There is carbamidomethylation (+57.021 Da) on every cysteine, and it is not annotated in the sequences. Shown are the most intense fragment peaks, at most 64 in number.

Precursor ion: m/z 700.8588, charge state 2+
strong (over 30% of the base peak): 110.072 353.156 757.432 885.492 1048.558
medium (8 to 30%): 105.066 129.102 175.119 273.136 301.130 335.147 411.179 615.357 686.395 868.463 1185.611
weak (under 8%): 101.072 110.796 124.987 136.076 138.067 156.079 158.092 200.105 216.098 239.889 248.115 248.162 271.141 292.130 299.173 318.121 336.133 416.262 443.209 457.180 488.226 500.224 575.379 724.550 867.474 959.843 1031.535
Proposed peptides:
- SQHYQAAAQVAAR	very high, 99%
Theoretical neutral mass: 1399.6957 Da; Backbone bonds with an ion: 8 of 12; Protein: Cyclic nucleotide-binding domain-containing protein (HMPREF9195_00483, A0AA87NUK1); Measured neutral mass: 1399.703 Da; Order not fixed by the main ion series: S1-Q2, A8-Q9, V10-A12
Peaks accounted for: immonium Q = 101.072, immonium H = 110.072, immonium Y = 136.076, y1-NH3+ = 158.092, y1+ = 175.119, int QA = 200.105, b2+ = 216.098, int QAA = 271.141, int HY-CO = 273.136, int YQ = 292.130, int AQV = 299.173, int HY = 301.130, b3-H2O+ = 335.147, b3-NH3+ = 336.133, b3+ = 353.156, y4+ = 416.262, int HYQA = 500.224, y6+ = 615.357, y7+ = 686.395, y8+ = 757.432, y9-NH3+ = 868.463, y9+ = 885.492, y10-NH3+ = 1031.535, y10+ = 1048.558, y11+ = 1185.611

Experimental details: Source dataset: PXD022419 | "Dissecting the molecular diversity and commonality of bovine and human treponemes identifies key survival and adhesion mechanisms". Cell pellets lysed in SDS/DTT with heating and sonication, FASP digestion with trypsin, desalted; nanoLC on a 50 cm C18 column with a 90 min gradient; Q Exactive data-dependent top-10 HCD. The sample: organism: Treponema sp. T19; material: cell pellet. Proteolysis was carried out with trypsin. Instrument = Q Exactive.